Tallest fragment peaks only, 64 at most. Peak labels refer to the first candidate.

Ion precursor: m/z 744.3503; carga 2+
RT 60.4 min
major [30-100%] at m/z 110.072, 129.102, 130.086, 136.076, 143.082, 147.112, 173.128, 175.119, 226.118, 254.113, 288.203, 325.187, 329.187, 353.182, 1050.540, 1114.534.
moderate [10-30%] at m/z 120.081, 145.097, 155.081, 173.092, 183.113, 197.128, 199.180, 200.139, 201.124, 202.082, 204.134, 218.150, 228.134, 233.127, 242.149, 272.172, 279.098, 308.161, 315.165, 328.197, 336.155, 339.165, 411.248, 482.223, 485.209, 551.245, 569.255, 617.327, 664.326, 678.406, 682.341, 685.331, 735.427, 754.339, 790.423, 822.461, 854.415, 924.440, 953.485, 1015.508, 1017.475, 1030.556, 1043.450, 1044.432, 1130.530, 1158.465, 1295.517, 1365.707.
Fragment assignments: 175.119 = y1, 854.415 = y7, 1017.475 = y8, 1114.534 = y9, 173.092 = b2, 328.197 = y3-NH3, 790.423 = y7-CH4SO, 953.485 = y8-CH4SO, 1050.540 = y9-CH4SO, 155.081 = b2-H2O, 145.097 = a2, 120.081 = imm. F, 136.076 = imm. Y
Sequence: ATSNPYNTM[Oxidation]FVAR, 90%
Mods: oxidation on M9 | Molecular formula: C64H98N18O21S | Precursor error: -1.0 ppm | Backbone bonds with an ion: 5 of 12 | Measured neutral mass: 1486.686 Da

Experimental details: organism=Schistosoma mansoni. The study maps the proteins of the esophagus and gut of adult Schistosoma mansoni to find vaccine candidates targeted by protective immunity. Dissected esophageal fragments and male heads were compared by shotgun proteomics with the posterior third of the male body, used as a reference proteome for relative quantification. Sample conditions: material: male head; time: adult, 45 days after mouse infection; sex: male. The digestion used trypsin.